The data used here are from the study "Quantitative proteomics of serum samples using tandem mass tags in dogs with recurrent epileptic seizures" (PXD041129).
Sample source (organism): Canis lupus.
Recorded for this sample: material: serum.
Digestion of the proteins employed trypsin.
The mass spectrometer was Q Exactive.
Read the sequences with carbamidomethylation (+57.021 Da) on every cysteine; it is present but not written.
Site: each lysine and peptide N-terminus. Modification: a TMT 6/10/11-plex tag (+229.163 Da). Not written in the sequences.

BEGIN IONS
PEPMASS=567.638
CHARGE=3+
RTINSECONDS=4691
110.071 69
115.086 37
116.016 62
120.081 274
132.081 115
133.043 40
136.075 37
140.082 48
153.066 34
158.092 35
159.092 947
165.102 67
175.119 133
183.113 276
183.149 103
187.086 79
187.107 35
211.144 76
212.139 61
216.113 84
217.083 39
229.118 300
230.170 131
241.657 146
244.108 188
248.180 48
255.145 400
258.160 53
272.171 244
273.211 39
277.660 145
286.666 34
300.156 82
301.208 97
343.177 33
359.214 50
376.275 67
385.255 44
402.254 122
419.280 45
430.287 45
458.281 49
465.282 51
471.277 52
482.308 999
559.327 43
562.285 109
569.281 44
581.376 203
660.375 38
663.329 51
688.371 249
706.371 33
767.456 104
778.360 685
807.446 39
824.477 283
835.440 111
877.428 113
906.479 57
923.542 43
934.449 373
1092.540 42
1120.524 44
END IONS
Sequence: ATCTDVGWVPLPR
Probability correct: 99%
Close rivals: n/a
Monoisotopic mass: 1699.8919 Da
Matched intensity: 69%
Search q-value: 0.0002
Protein match: Complement factor H (CFH, A0A8C0S2A6)
Position in protein: 307-319
Neutral mass: 1699.892 Da
Annotation: 133.043 imm. C(cam); 158.092 y1-NH3; 159.092 imm. W; 175.119 y1; 183.149 int(PL-CO); 211.144 int(PL); 216.113 int(GW-CO); 217.083 int(TD); 230.170 whole tag; 241.657 y4++; 244.108 int(GW); 255.145 y2-NH3; 272.171 y2; 273.211 a1; 301.208 b1; 343.177 int(VGW); 385.255 y3; 402.254 b2; 465.282 y4-NH3; 482.308 y4; 562.285 b3; 581.376 y5; 663.329 b4; 767.456 y6; 778.360 b5; 807.446 y7-NH3; 824.477 y7; 877.428 b6; 923.542 y8; 934.449 b7; 1092.540 a8; 1120.524 b8